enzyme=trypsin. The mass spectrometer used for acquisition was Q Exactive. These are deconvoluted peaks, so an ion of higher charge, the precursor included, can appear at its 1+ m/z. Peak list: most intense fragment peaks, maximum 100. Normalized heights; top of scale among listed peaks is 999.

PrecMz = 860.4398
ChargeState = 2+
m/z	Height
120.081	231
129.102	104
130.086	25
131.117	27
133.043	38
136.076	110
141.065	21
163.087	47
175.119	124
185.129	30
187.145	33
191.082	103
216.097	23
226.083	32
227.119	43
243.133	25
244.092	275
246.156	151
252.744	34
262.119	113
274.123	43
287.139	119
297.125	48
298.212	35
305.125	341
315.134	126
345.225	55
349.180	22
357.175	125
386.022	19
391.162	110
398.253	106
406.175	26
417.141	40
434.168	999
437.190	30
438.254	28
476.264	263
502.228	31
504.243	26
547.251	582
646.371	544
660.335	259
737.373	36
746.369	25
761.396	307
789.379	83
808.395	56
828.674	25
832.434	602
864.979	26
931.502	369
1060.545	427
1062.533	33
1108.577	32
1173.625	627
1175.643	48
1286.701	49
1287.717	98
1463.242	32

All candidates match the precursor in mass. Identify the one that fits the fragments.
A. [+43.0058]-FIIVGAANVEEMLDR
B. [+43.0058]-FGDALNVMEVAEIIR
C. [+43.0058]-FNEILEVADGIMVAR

C, which is [+43.0058]-FNEILEVADGIMVAR. The counts of b and y ions that match are 2 for A, 6 for B and 16 for C.

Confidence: 90%
Peaks accounted for: 175.119 = y1 | 246.156 = y2 | 345.225 = y3 | 476.264 = y4 | 646.371 = y6 | 761.396 = y7 | 832.434 = y8 | 931.502 = y9 | 1060.545 = y10 | 1173.625 = y11 | 191.082 = b1 | 305.125 = b2 | 434.168 = b3 | 547.251 = b4 | 660.335 = b5 | 789.379 = b6 | 417.141 = b3-NH3 | 163.087 = a1 | 406.175 = a3 | 216.097 = internal NE-CO | 226.083 = internal NE-H2O | 243.133 = internal EI | 244.092 = internal NE | 357.175 = internal NEI | 120.081 = Imm-F